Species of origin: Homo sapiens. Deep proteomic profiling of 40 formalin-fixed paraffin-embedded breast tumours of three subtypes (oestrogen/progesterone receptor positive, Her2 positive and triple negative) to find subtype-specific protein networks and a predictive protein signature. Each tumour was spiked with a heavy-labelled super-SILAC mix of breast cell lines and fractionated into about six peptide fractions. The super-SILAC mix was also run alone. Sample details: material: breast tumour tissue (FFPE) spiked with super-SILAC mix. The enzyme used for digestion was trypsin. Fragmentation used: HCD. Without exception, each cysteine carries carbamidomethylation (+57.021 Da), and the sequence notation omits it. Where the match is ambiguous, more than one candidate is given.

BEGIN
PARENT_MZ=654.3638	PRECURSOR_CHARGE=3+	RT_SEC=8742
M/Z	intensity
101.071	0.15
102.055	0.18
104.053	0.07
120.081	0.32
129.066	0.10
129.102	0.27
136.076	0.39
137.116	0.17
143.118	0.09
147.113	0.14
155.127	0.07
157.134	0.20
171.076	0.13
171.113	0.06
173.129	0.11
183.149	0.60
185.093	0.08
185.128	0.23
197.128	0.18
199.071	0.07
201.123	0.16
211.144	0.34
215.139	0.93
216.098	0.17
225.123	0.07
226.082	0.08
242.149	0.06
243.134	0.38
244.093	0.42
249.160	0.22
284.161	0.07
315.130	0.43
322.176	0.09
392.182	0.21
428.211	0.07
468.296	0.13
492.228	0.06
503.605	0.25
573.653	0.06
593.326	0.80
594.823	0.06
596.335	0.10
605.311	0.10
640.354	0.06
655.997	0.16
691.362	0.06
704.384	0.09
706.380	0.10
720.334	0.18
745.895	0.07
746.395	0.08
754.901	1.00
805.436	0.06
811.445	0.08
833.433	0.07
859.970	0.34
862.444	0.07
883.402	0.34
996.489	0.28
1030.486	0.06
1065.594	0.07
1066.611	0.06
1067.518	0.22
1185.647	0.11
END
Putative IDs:
1) EIPLPSLSKYEAQGSLTK, 0.90
Chemical formula: C88H145N21O29; Precursor error: +9.1 ppm; Cleavages seen: 8 of 17; Residues the ladder does not order: E1-I2, S6-K9, A12-T17
Explained peaks:
147.113  y1 +K
704.384  y7
833.433  y8 +E
996.489  y9 +Y
706.380  y13^2
754.901  y14^2 +P
811.445  y15^2 +L
859.970  y16^2 +P
243.134  b2 +EI
129.102  y1-H2O
745.895  y14-H2O^2
746.395  y14-NH3^2
225.123  b2-H2O
322.176  b3-H2O
102.055  a1
215.139  a2
101.071  imm. Q
136.076  imm. Y